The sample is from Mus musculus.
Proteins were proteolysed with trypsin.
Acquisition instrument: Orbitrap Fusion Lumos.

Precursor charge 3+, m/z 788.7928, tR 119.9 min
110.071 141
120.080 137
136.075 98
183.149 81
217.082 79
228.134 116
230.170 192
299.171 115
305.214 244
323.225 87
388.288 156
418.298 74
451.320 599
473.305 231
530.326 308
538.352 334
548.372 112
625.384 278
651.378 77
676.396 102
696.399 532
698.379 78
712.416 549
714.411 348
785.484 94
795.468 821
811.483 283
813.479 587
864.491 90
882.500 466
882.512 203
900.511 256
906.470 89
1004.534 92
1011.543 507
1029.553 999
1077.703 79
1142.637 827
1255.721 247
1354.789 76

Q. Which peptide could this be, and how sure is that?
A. (tmtpro)-PAGPSVSELIVQAVSSSK(tmtpro), high

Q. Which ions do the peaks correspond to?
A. y1 +K(tmtpro) = 451.320, y2 +S = 538.352, y3 +S = 625.384, y4 +S = 712.416, y5 +V = 811.483, b2 +(tmtpro)-PA = 473.305, b3 +G = 530.326, b5 +PS = 714.411, b6 +V = 813.479, b7 +S = 900.511, b8 +E = 1029.553, b9 +L = 1142.637, b10 +I = 1255.721, b11 +V = 1354.789, b5-H2O = 696.399, b6-H2O = 795.468, b7-H2O = 882.500, b8-H2O = 1011.543, a6 = 785.484, int(SE) = 217.082, int(VQ) = 228.134, int(VQA) = 299.171, whole tag = 305.214